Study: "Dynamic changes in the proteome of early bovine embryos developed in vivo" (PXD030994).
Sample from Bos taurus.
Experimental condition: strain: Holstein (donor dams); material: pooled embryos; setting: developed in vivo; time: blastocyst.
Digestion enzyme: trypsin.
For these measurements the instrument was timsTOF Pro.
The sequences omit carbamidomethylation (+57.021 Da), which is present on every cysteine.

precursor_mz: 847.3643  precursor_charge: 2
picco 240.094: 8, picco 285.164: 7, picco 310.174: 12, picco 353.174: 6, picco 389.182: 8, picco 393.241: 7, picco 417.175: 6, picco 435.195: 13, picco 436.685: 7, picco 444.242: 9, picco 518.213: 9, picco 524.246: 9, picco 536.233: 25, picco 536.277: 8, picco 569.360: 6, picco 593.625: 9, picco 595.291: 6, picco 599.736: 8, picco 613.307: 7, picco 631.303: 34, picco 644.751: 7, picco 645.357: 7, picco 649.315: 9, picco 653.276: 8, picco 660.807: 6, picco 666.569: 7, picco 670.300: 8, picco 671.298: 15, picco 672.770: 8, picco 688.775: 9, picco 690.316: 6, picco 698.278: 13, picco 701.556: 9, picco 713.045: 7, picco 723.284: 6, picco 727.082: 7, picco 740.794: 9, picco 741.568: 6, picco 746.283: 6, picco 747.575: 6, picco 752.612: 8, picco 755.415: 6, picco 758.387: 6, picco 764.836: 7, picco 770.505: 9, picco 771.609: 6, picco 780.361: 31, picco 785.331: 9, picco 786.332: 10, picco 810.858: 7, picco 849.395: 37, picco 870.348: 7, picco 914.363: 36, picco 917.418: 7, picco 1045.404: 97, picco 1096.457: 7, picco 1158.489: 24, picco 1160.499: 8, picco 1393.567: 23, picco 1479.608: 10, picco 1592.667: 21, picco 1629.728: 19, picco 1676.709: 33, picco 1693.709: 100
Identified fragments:
310.174,y2 +YK
670.300,y6
785.331,y7 +D
914.363,y8 +E
1045.404,y9 +M
1158.489,y10 +I
653.276,y11²⁺ +M[Oxidation]
1479.608,y13 +SS
1592.667,y14 +L
536.233,b5
649.315,b6 +I
780.361,b7 +M
644.751,y11-NH3²⁺
631.303,b6-H2O
1693.709,precursor
Call: TLSSM[Oxidation]IMEDTSGDYK (99%)
Mods: oxidation on M5
Formula: C69H112N16O29S2
Mass error: -4.8 ppm
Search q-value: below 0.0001
Measured neutral mass: 1692.714 Da
Order not shown by the fragments: T10-D13, Y14-K15